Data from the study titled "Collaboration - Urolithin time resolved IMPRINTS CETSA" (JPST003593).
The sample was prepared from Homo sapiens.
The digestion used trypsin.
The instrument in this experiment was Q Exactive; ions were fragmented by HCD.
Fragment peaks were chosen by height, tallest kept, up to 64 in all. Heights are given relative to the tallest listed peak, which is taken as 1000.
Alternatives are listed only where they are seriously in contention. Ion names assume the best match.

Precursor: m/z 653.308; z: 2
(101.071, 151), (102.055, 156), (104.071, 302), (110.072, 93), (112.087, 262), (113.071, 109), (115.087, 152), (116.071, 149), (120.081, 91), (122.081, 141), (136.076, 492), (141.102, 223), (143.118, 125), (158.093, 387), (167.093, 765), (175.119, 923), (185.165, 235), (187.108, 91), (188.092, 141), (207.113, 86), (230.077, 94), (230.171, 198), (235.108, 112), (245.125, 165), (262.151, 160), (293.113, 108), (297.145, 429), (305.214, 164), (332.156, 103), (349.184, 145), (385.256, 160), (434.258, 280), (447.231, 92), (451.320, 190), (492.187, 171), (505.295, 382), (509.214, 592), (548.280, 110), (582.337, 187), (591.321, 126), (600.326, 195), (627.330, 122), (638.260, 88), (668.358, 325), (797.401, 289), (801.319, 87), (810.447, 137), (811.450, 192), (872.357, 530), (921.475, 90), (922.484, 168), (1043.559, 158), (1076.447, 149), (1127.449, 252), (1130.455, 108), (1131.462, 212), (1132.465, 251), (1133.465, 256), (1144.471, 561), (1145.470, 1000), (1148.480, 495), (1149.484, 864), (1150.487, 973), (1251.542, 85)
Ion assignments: E immonium at 102.055; R-NH3 immonium at 112.087; Y immonium at 136.076; y(1)-NH3 at 158.093; y(1) at 175.119; y(2)-NH3 at 245.125; y(2) at 262.151; cleaved tag at 305.214; y(3)-NH3 at 332.156; y(3) at 349.184; b(1) at 434.258; y(4)-NH3 at 492.187; b(2) at 505.295; y(4) at 509.214; y(5) at 638.260; b(3) at 668.358; b(4) at 797.401; y(6) at 801.319; y(7) at 872.357
Sequence: (+304.21)-EAYEC(+57.02)SSR
Assignment confidence: 99%
Monoisotopic mass: 1304.5992 Da; Backbone bonds with an ion: 7 of 7; Species: Homo sapiens; Neutral mass: 1304.601 Da; Residues whose order the peaks leave open: none